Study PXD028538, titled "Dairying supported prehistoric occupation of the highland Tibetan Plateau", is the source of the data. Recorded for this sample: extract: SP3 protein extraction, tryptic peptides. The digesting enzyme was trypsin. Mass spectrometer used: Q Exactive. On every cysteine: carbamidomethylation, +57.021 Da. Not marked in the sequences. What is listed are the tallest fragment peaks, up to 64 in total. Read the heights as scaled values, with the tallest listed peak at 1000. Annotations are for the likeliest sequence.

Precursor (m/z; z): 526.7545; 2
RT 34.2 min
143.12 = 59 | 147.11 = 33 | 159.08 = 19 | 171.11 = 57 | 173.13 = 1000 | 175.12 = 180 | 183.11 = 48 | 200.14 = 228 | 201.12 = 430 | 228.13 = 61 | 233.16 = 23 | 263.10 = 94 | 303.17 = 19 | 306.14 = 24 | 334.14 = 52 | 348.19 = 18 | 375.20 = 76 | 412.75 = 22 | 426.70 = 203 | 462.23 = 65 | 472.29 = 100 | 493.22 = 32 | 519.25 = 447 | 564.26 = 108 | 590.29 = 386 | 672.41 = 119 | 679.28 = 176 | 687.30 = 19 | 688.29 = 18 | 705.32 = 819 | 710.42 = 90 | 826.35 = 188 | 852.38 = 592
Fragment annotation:
159.08: internal-SA
173.13: a2
175.12: y1
183.11: b2-18
201.12: b2
263.10: internal-FD
334.14: internal-FDA
348.19: b3
375.20: y3
426.70: y8^2
462.23: y4
519.25: y5
590.29: y6
687.30: y7-18
688.29: y7-17
705.32: y7
852.38: y8
ID: SLFDAGSAER
Certainty: 0.99
Elemental formula: C44H69N13O17 | Calculated mass: 1051.4934 Da | Error: +1.0 ppm | Bond coverage: 7 of 9 | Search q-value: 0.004 | Residues whose order the peaks leave open: S1-L2, A8-E9